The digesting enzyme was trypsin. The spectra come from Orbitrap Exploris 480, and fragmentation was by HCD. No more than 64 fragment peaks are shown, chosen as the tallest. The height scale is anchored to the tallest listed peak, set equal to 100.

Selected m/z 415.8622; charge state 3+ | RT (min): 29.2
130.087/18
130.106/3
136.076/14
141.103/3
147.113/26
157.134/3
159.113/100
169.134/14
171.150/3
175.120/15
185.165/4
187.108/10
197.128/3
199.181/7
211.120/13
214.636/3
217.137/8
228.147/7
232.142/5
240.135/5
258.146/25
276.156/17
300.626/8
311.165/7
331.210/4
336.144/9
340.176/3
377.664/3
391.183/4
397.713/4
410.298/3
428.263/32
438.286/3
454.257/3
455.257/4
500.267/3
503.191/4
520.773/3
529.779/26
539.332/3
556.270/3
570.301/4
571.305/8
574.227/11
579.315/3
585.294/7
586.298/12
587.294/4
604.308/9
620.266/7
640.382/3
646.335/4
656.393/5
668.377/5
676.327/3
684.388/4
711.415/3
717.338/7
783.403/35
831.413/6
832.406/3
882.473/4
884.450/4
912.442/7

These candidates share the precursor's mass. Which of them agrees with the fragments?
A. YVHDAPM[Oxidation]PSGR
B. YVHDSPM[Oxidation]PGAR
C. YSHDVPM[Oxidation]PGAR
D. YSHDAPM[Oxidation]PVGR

D, i.e. YSHDAPM[Oxidation]PVGR.

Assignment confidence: 99%
Peak annotations:
imm Y: 136.076
y1+: 175.120
y4++: 214.636
y2+: 232.142
y3+: 331.210
b6++: 336.144
y4+: 428.263
b4+: 503.191
b5+: 574.227